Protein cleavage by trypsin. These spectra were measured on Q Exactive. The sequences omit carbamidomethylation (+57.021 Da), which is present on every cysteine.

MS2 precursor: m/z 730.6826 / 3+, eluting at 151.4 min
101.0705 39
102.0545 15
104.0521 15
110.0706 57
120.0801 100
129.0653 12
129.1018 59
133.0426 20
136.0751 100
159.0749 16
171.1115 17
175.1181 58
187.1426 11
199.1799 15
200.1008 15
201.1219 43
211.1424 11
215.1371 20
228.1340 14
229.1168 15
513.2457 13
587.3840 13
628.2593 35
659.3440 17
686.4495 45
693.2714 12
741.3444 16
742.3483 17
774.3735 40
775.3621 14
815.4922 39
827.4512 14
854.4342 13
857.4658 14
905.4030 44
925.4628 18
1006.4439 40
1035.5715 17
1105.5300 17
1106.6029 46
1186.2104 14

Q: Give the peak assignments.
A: 175.12: y1 +R, 659.34: y5, 774.37: y6 +D, 905.40: y7 +M, 1006.44: y8 +T, 1105.53: y9 +V, 229.12: b2 +DI, 513.25: b4 +FH, 628.26: b5 +D, 741.34: b6 +L, 854.43: b7 +I, 925.46: b8 +A, 201.12: a2, 228.13: NL internal, 101.07: imm. Q, 102.05: imm. E, 104.05: imm. M, 110.07: imm. H, 120.08: imm. F, 133.04: imm. C(cam)

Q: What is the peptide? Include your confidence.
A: DIFHDLIACVTMDNLQER (prob. 99%)

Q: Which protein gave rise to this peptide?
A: SLIT-ROBO Rho GTPase-activating protein 2 (Srgap2, Q91Z67), residues 580 to 597.

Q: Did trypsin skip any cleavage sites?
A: No.

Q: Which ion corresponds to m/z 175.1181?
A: What appears at m/z 175.1181 is y1, namely the last residue (R), charge 1+.